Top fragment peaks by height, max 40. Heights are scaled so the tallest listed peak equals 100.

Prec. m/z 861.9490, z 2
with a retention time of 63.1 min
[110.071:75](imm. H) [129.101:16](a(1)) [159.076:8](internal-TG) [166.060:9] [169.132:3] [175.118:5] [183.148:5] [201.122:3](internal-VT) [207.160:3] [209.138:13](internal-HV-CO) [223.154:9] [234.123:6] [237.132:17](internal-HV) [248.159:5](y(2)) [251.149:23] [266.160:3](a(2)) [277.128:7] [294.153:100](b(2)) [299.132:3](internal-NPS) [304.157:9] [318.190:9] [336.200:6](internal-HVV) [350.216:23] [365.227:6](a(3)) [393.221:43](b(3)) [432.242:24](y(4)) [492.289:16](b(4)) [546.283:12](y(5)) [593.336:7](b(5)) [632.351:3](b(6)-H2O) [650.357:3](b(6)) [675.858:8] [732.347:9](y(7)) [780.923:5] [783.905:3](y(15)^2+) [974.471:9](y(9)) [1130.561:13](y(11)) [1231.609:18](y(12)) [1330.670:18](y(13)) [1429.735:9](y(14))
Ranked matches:
- [+43.0058]-IHVVTGVIEGENPSTK (prob. 0.90)
Modifications: carbamylation on the N-terminus; Formula: C74H123N21O26; Monoisotopic mass: 1721.8948 Da; Mass error: -6.6 ppm; Explained intensity: 78%; Order not fixed by the main ion series: I8-E9, G10-E11, P13-S14, T15-K16

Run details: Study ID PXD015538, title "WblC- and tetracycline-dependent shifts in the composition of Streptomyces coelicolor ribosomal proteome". The sample is from Streptomyces coelicolor A3(2). Experimental condition: strain: A3(2); material: 70S ribosome fraction; genotype: wild type; treatment: untreated. Digestion: trypsin. Instrument used: Q Exactive. Fragmentation used: HCD.